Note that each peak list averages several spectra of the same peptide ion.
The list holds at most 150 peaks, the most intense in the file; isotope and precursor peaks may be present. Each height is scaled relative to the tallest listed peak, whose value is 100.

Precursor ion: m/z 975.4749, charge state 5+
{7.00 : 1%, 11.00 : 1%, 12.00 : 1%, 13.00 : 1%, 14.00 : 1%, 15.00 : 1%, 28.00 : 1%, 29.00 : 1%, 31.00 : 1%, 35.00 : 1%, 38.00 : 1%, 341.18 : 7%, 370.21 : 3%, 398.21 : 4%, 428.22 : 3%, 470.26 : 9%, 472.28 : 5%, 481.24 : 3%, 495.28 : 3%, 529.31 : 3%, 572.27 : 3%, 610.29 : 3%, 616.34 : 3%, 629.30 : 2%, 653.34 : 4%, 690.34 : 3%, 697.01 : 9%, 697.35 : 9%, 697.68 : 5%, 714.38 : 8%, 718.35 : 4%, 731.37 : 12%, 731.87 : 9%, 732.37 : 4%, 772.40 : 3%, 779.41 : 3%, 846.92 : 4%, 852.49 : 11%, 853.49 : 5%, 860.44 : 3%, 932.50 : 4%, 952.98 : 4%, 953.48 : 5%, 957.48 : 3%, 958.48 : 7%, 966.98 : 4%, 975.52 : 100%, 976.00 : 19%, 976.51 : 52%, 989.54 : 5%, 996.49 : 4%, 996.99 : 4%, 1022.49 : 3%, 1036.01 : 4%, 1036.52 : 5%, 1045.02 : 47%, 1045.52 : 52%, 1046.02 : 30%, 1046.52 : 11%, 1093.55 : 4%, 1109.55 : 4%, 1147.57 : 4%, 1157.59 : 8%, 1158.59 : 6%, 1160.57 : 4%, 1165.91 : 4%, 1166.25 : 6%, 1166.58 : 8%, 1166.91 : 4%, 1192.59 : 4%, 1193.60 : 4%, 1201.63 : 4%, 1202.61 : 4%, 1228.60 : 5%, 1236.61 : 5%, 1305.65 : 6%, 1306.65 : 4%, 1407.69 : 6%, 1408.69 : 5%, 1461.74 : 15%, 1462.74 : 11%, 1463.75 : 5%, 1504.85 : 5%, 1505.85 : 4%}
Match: ISNSTSPTSFVAWGGGAGTTHLNVQWQPSGGVTEPGSSGSPIYSPEKR
Estimated confidence: 60%
Close rivals: nothing close
Fragment assignments: y21^2 isotope (1045.52) | y21^2 (1045.02) | y21^2 2nd isotope (1046.02) | y14 (1461.74) | y14^2 (731.37) | y14 isotope (1462.74) | y21^2 3rd isotope (1046.52) | y21^3 isotope (697.35) | y14^2 isotope (731.87) | y21^3 (697.01) | y35^3 2nd isotope (1166.58) | y35^3 isotope (1166.25) | y8 (989.54) | y19^2 isotope (953.48) | y21-NH3^2 (1036.52) | y14 2nd isotope (1463.75) | y21^3 2nd isotope (697.68) | b12 (1192.59) | y14^2 2nd isotope (732.37) | y35^3 3rd isotope (1166.91) | y35^3 (1165.91) | internal PSGGV (398.21) | b12 isotope (1193.60) | y20^2 (996.49) | y19^2 (952.98) | y21-H2O^2 (1036.01) | y20^2 isotope (996.99) | b10 (1022.49) | y5 (616.34) | y6 (779.41) | y4 (529.31) | y8^2 (495.28) | b6-H2O (572.27)

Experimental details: Sample origin: Escherichia coli. The method of fragmentation was HCD.